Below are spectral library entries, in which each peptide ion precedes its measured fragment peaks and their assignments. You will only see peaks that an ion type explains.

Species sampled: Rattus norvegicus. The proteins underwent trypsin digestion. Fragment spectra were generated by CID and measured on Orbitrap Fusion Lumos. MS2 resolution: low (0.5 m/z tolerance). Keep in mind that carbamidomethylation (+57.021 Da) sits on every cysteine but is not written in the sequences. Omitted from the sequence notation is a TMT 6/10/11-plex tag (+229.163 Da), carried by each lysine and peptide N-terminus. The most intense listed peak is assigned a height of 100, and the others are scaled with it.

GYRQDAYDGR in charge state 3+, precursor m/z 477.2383
175.1 2 y1
232.2 23 y2
303.8 2 b3 2+
425.2 18 b5 2+
460.7 3 b6 2+
471.3 4 precursor-H2O 3+
581.2 7 y5
582.1 2 y5 isotope
599.9 100 b8 2+
628.3 2 b9 2+
Conf.: 99%